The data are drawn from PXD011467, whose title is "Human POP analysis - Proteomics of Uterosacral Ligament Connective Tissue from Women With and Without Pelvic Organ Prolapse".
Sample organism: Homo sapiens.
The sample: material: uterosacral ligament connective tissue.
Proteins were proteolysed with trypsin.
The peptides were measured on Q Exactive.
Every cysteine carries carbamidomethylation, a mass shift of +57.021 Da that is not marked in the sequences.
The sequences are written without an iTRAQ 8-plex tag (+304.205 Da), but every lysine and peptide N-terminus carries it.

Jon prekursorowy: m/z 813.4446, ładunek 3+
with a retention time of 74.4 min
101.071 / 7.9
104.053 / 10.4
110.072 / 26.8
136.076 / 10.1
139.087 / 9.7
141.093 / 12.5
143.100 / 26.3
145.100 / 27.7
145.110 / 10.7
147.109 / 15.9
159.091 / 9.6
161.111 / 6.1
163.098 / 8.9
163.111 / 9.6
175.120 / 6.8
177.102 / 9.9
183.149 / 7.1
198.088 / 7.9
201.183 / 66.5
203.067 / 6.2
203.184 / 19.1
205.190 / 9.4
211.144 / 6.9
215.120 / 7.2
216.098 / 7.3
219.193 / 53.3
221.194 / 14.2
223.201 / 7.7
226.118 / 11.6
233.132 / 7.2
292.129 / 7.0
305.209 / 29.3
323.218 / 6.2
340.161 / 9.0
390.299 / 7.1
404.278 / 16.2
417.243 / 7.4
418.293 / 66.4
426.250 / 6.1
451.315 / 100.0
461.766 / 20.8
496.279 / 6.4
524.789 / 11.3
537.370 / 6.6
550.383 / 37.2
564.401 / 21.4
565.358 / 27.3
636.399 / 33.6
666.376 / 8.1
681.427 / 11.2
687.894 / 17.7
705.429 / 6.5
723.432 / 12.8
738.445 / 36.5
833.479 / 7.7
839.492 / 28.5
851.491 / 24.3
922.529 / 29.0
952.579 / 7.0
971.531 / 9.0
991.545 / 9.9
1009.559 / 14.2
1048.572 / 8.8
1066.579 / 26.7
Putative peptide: IFASQASGFSDALTGMVK (99%)
Molecular formula: C95[13C]14H176N26[15N]2O32S
Mass error: -0.7 ppm
Intensity explained: 52%
Source protein: Collagen alpha-1(XIV) chain (COL14A1, Q05707)
Location: 899-916
Protein's organism: Homo sapiens
Order not fixed by the main ion series: F9-A12
Assigned peaks: 451.315 y1 | 550.383 y2 | 681.427 y3 | 738.445 y4 | 839.492 y5 | 952.579 y6 | 418.293 b1 | 565.358 b2 | 636.399 b3 | 723.432 b4 | 851.491 b5 | 922.529 b6 | 1009.559 b7 | 1066.579 b8 | 705.429 b4-H2O | 833.479 b5-H2O | 991.545 b7-H2O | 1048.572 b8-H2O | 390.299 a1 | 537.370 a2 | 198.088 SQ-H2O internal | 203.067 SD internal | 216.098 SQ internal | 292.129 SGF internal | 101.071 imm. Q | 104.053 imm. M | 305.209 whole tag